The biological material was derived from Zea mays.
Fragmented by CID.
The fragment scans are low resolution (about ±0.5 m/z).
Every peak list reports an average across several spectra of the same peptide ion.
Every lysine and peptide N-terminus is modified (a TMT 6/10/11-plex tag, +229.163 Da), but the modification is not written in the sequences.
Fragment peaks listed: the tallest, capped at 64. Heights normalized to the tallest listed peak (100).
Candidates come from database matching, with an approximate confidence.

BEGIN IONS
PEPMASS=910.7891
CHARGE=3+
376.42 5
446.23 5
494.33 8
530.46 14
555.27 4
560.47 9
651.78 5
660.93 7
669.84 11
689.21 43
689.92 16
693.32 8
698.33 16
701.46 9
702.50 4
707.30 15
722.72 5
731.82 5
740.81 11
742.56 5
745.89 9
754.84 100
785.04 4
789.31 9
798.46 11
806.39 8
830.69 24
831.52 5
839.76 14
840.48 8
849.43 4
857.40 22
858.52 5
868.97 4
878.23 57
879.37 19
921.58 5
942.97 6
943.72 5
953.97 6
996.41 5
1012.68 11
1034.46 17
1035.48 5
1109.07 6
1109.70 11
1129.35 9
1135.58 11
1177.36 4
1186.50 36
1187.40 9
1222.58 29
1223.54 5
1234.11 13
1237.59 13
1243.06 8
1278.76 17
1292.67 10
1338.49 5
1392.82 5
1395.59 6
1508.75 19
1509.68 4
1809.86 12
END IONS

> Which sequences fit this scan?
TYPEEM[Oxidation]IQTGISTIDVM[Oxidation]NSIAR (confident, 99%)

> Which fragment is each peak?
446.23 y4
494.33 b2
555.27 b7^2+
560.47 y5
669.84 b9^2+
698.33 b10^2+
707.30 y6
745.89 b11-H2O^2+
754.84 b11^2+
789.31 y7-NH3 or b12-H2O^2+
798.46 b12^2+
806.39 y7
849.43 b5
921.58 y8
953.97 b15-H2O^2+
996.41 b6
1012.68 b16^2+
1034.46 y9
1035.48 y9 isotope
1135.58 y10
1186.50 b19^2+
1222.58 y11
1223.54 y11 isotope
1234.11 b20-H2O^2+
1237.59 b8
1243.06 b20^2+
1278.76 b21^2+
1338.49 b9
1392.82 y13
1395.59 b10
1508.75 b11
1509.68 b11 isotope
1809.86 b14

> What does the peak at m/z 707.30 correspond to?
m/z 707.30 is assigned as y6, that is, the last 6 residues (MNSIAR), charge 1+.